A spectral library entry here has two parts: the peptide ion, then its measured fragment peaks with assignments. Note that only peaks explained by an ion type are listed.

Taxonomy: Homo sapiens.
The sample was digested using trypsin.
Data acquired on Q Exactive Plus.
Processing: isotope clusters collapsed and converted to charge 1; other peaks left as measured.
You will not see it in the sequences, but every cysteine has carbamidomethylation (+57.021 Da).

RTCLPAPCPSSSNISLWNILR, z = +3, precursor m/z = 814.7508
175.119;11 = y1
185.092;5 = int. PS
230.095;10 = int. PC-CO
258.090;23 = int. PC
288.202;7 = y2
503.278;4 = a4
515.329;11 = y4
531.270;22 = b4
671.363;6 = a6
699.360;100 = b6
701.414;25 = y5
714.816;5 = b13²⁺
735.390;8 = y13-NH3²⁺
771.366;13 = b14²⁺
901.525;82 = y7
928.445;6 = a8
956.444;70 = b8
1014.615;9 = y8
1128.657;8 = y9
1215.678;10 = y10
1428.628;6 = b13
1469.766;4 = y13-NH3
1486.799;74 = y13
1743.882;21 = y15
Posterior probability: 99%

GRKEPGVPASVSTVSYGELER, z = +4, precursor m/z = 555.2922
136.076;44 = imm. Y
175.119;13 = y1
362.709;6 = b7²⁺
417.241;5 = y3
481.264;13 = b10-H2O²⁺
539.802;16 = b11²⁺
546.287;11 = y4
603.309;100 = y5
624.842;43 = b13-H2O²⁺
625.336;20 = b6
674.365;5 = b14-H2O²⁺
724.406;20 = b7
766.371;54 = y6
853.405;99 = y7
979.527;26 = b10
1147.616;20 = b12-H2O
1266.678;43 = b13
1365.743;10 = b14
1434.766;31 = b15-H2O
Posterior probability: 99%

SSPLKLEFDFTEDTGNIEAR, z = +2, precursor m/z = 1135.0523
175.119;1 = y1
246.155;2 = y2
254.114;1 = b3-H2O
339.239;3 = int. PLK
385.208;2 = b4
608.377;1 = b6-H2O
626.389;4 = b6
755.432;4 = b7
760.391;3 = y7
875.421;1 = y8
1004.465;1 = y9
1017.522;2 = b9
1105.517;2 = y10
1252.579;4 = y11
1367.605;3 = y12
1514.675;6 = y13
1643.713;7 = y14
1756.799;7 = y15
1884.899;4 = y16
2095.032;13 = y18
2269.101;100 = prec
Posterior probability: 99%